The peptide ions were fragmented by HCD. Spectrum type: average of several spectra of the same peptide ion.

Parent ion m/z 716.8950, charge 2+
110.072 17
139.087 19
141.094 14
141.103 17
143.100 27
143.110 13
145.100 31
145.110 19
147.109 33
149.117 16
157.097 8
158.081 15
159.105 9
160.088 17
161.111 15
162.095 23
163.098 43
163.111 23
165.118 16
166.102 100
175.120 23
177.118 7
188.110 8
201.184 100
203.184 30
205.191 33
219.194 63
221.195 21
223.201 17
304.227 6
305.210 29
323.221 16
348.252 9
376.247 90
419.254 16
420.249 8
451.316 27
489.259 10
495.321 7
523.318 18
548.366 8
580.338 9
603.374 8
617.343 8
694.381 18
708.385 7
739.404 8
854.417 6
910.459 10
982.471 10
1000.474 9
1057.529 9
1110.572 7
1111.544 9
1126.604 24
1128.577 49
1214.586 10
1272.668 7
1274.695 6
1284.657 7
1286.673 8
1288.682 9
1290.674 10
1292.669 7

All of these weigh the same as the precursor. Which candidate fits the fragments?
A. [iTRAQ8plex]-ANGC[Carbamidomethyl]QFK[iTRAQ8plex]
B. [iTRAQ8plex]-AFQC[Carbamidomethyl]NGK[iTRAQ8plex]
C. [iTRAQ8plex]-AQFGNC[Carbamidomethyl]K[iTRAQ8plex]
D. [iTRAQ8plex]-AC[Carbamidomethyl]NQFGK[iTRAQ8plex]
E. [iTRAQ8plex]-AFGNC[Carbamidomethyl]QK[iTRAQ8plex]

The peptide is [iTRAQ8plex]-AFGNC[Carbamidomethyl]QK[iTRAQ8plex] (E). b and y ion matches: 4 for A, 6 for B, 5 for C, 4 for D and 10 for E.

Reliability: 99%
Ions assigned:
305.210  intact tag
348.252  a1
376.247  b1
451.316  y1
495.321  a2
523.318  b2
580.338  b3
694.381  b4
708.385  precursor-NH3++
739.404  y3
854.417  b5
910.459  y5
982.471  b6
1057.529  y6